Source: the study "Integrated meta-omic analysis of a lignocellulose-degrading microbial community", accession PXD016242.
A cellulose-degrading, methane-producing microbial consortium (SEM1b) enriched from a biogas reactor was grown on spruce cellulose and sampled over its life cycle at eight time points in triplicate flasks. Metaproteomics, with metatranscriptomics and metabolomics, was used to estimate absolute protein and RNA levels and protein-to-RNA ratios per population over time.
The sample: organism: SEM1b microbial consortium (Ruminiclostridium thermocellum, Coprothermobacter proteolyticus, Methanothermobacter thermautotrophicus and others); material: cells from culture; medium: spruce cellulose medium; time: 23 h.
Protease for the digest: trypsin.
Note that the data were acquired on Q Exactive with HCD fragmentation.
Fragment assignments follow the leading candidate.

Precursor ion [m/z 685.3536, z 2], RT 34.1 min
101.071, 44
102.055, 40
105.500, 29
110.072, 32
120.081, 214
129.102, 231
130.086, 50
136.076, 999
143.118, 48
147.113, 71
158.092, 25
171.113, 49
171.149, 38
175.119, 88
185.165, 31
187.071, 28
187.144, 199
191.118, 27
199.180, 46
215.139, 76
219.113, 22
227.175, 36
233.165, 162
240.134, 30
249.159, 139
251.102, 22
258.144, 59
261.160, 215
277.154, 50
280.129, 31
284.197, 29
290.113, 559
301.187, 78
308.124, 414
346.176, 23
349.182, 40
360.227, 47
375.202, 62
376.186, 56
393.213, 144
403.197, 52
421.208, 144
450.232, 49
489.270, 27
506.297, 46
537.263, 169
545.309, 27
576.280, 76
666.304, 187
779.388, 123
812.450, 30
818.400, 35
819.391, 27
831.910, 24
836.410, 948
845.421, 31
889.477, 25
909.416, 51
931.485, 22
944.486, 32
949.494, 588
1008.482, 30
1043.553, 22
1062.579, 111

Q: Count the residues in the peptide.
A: Its length is 13 residues.

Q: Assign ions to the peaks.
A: 102.055 is imm E | 136.076 is imm Y | 143.118 is int(LG-28) | 158.092 is y1-17 | 171.113 is int(LG) | 175.119 is y1 | 199.180 is int(IL-28) | 227.175 is int(IL) | 249.159 is int(YI-28) | 251.102 is int(SY) | 277.154 is int(YI) | 280.129 is a3 | 284.197 is int(ILG) | 290.113 is b3-18 | 308.124 is b3 | 349.182 is y3 | 393.213 is a4 | 403.197 is b4-18 | 421.208 is b4 | 450.232 is y4 | 537.263 is y5 | 666.304 is y6 | 779.388 is y7 | 818.400 is y8-18 | 819.391 is y8-17 | 836.410 is y8 | 931.485 is y9-18 | 949.494 is y9 | 1062.579 is y10

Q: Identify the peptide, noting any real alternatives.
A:
#1 GSYILGLESTSSR (confidence 0.99)

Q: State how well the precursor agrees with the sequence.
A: m/z (calc) = 685.3515; error = +3.0 ppm.

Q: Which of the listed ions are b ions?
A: b3 and b4.

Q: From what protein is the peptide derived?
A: Peptidase M16 domain protein (Cthe_0419, A3DCH8, Acetivibrio thermocellus), residues 342 to 354.

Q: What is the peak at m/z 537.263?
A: m/z 537.263 is labelled y5, which refers to the last 5 residues (STSSR), charge 1+.